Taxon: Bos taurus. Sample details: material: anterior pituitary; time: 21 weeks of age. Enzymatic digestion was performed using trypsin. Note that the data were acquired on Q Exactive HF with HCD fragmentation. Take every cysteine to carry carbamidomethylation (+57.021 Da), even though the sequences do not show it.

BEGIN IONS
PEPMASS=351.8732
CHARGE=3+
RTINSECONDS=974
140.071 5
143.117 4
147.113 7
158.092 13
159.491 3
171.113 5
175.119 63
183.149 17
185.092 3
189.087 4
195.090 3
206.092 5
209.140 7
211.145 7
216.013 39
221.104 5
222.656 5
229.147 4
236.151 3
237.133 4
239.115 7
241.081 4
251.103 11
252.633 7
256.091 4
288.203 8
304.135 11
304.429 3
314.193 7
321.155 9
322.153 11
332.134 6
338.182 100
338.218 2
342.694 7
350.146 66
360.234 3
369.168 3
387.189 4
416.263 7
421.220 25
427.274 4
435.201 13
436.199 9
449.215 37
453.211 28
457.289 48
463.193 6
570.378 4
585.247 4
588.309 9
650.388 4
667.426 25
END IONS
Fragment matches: 143.12 a2, 158.09 y1-17, 171.11 b2, 175.12 y1, 229.15 y4(2+), 360.23 y3, 387.19 b4, 457.29 y4, 570.38 y5, 650.39 y6-17, 667.43 y6
Likeliest peptide: IGSEPLPGKR [almost certain]
Chemical formula: C46H80N14O14
Monoisotopic mass: 1052.5978 Da
From protein: Cancer-related nucleoside-triphosphatase homolog (NTPCR, Q1LZ78)
Organism: Bos taurus
Residues whose order the peaks leave open: I1-G2, S3-E4, G8-K9